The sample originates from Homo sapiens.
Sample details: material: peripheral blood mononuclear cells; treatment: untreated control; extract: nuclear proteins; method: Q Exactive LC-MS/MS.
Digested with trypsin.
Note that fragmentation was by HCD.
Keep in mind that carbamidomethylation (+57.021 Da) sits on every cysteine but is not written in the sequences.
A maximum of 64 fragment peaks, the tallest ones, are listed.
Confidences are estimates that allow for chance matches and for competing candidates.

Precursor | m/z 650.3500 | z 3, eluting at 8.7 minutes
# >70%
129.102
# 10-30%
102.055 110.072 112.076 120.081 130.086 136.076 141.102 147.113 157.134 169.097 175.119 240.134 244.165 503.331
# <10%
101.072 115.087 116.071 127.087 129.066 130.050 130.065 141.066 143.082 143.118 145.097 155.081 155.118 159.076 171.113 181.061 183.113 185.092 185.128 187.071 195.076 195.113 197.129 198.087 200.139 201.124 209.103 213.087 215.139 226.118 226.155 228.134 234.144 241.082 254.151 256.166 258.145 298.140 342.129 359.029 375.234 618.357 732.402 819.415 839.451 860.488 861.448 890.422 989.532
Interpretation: KALAAAGYDVEKNN[+0.9840]SRIK
Match confidence: 90%
Mods: deamidation on N14; Chemical formula: C84H141N25O28; Precursor mass error: -4.9 ppm; Order taken from the database: K1-A2, L3-D9, S15-I17
What each peak is: 147.113 (y1), 503.331 (y4), 618.357 (y5), 732.402 (y6), 860.488 (y7), 989.532 (y8), 200.139 (b2), 861.448 (b9), 129.102 (y1-H2O), 130.086 (y1-NH3), 183.113 (b2-NH3), 256.166 (internal-ALA), 102.055 (E immonium), 136.076 (Y immonium)